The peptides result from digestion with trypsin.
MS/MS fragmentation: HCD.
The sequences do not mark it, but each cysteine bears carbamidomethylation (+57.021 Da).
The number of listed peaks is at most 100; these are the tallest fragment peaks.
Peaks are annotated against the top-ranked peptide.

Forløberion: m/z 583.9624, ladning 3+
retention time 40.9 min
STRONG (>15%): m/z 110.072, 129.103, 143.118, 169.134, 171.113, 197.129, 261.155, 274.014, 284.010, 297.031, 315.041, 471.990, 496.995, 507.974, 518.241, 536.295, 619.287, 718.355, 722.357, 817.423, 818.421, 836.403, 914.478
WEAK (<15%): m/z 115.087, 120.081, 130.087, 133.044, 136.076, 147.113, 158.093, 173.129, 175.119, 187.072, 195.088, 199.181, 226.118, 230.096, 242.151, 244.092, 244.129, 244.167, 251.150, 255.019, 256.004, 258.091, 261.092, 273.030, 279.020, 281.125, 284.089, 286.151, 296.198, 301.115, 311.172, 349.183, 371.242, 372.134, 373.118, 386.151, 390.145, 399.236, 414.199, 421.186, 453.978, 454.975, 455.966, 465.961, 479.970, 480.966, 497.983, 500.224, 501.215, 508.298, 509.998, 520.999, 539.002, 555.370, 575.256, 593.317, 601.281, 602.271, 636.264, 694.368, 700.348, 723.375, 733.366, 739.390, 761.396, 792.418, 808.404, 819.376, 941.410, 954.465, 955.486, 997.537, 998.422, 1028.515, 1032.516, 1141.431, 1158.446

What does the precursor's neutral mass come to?
Applying (m/z − 1.00728) × 3 yields 1748.865 Da.

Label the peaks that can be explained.
147.113 [y1 +K]; 261.155 [y2 +N]; 421.186 [y3 +C]; 518.241 [y4 +P]; 619.287 [y5 +T]; 718.355 [y6 +V]; 817.423 [y7 +V]; 914.478 [y8 +P]; 1028.515 [y9 +N]; 286.151 [b2 +RE]; 399.236 [b3 +L]; 536.295 [b4 +H]; 593.317 [b5 +G]; 722.357 [b6 +Q[+0.9840]]; 836.403 [b7 +N]; 1032.516 [b9 +PV]; 129.103 [y1-H2O]; 130.087 [y1-NH3]; 244.129 [y2-NH3]; 501.215 [y4-NH3]; 601.281 [y5-H2O]; 700.348 [y6-H2O]; 819.376 [b7-NH3]; 371.242 [a3]; 508.298 [a4]; 694.368 [a6]; 808.404 [a7]; 169.134 [internal PV-CO]; 187.072 [internal GQ[+0.9840]]; 195.088 [internal HG]; 197.129 [internal PV]; 230.096 [internal PC-CO]; 244.092 [internal Q[+0.9840]N]; 251.150 [internal LH]; 258.091 [internal PC]; 296.198 [internal PVV]; 301.115 [internal GQ[+0.9840]N]; 311.172 [internal NPV]; 372.134 [internal PCN]; 110.072 [imm(H)]; 133.044 [imm(C(cam))]; 818.421 [y7 isotope]

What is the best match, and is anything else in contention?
{"RELHGQ[+0.9840]NPVVTPCNK": 0.98}

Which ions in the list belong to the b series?
b2, b3, b4, b5, b6, b7 and b9.

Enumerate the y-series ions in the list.
y1, y2, y3, y4, y5, y6, y7, y8 and y9.

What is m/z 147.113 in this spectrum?
m/z 147.113 corresponds to y1, i.e. the last residue (K), charge 1+.

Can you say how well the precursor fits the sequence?
The expected m/z is 583.9615, making the error +1.5 ppm.